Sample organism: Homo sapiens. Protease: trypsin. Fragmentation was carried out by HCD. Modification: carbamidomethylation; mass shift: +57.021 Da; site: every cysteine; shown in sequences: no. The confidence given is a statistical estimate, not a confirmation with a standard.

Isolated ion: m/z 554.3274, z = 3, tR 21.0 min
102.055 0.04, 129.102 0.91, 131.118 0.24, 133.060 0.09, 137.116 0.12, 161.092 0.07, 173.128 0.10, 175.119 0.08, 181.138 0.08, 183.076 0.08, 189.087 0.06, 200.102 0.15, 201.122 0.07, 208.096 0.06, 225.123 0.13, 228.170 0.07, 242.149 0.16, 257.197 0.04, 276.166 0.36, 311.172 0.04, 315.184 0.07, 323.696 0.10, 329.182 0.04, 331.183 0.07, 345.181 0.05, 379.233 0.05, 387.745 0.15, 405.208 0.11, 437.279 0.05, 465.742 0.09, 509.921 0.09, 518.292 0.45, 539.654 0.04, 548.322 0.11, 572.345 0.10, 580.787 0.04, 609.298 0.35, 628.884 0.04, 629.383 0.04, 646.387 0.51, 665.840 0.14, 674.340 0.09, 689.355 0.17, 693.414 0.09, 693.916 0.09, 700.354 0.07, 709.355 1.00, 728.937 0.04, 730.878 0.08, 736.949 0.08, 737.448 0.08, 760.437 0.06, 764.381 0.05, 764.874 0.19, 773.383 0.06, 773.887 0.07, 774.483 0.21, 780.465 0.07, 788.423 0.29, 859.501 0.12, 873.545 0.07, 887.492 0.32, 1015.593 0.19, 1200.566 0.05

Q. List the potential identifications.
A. TSSSRAVVVKKIETR
Confidence in the match: 99%
Lower-ranked matches: none

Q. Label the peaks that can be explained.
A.
- 102.055: E immonium
- 161.092: a2
- 175.119: y1
- 189.087: b2
- 228.170: int. VK
- 257.197: int. KK
- 276.166: y2
- 315.184: y5-NH3^2+
- 323.696: y5^2+
- 345.181: b7^2+
- 379.233: y6-NH3^2+
- 387.745: y6^2+
- 405.208: y3
- 437.279: y7^2+
- 518.292: y4
- 548.322: prec-H2O^3+
- 572.345: b11^2+
- 628.884: b12^2+
- 629.383: b12^2+ isotope
- 646.387: y5
- 689.355: b7
- 693.414: b13^2+
- 693.916: b13^2+ isotope
- 736.949: y13^2+
- 737.448: y13^2+ isotope
- 774.483: y6
- 780.465: y14^2+
- 788.423: b8
- 859.501: a9
- 873.545: y7
- 887.492: b9
- 1015.593: b10

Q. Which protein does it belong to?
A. Keratin, type II cytoskeletal 8 (KRT8, P05787), residues 455 to 469.

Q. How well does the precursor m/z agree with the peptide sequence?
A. The m/z should be 554.3283 in theory, so the error is -1.7 ppm.